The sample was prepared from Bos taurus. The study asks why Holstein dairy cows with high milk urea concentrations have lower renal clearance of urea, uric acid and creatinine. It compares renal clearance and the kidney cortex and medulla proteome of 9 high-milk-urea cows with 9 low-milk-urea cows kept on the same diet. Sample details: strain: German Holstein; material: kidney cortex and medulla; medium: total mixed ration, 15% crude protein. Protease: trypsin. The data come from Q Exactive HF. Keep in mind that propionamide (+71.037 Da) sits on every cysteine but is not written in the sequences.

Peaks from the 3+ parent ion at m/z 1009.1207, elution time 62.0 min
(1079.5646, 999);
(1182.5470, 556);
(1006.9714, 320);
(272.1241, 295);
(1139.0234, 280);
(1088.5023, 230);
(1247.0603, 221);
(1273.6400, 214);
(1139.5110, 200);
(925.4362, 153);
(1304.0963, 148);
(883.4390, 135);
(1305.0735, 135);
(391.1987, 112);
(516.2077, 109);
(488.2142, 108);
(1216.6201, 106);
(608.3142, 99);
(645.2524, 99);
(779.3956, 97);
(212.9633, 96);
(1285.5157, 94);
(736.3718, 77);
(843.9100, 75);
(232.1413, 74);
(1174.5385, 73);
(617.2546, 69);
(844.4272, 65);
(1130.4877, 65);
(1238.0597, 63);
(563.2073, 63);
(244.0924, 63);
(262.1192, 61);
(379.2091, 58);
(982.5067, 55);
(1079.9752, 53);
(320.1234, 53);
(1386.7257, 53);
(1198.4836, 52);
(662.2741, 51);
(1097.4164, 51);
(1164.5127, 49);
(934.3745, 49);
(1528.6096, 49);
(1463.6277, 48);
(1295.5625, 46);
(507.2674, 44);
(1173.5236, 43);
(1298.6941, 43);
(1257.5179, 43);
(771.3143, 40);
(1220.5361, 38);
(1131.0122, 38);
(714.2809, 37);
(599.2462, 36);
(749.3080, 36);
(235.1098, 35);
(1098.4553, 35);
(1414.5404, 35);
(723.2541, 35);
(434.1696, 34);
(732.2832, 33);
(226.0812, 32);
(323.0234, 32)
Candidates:
#1 VGDFNESTYYM(diox)EGNLGHPVFQTQFGR 90%
Modifications: dioxidation on M11
Molecular formula: C134H189N35O44S
Theoretical neutral mass: 3024.3348 Da
Matched intensity: 74%
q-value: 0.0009
Protein: Beta-ureidopropionase 1 (UPB1, A0A3Q1MFR9)
Location: 202-227
Measured neutral mass: 3024.340 Da
Order not shown by the fragments: G2-D3, G13-N14, G25-R26
Interpreted peaks: internal-NE-H2O 226.0812; y2 232.1413; internal-NE 244.0924; internal-FN 262.1192; b3 272.1241; internal-GDF 320.1234; y3 379.2091; internal-GDFN 434.1696; y4 507.2674; b5-NH3 516.2077; y5 608.3142; b6-NH3 645.2524; b6 662.2741; b7-NH3 732.2832; y6 736.3718; b7 749.3080; y14 2+ 779.3956; y15 2+ 843.9100; y7 883.4390; y16 2+ 925.4362; y8 982.5067; y17 2+ 1006.9714; y9 1079.5646; y18-NH3 2+ 1079.9752; y18 2+ 1088.5023; y19 2+ 1139.0234; y20-H2O 2+ 1173.5236; y20 2+ 1182.5470; y10 1216.6201; y21-H2O 2+ 1238.0597; y21 2+ 1247.0603; y11 1273.6400; y22-NH3 2+ 1295.5625; y22 2+ 1304.0963; y12 1386.7257; y25 2+ 1463.6277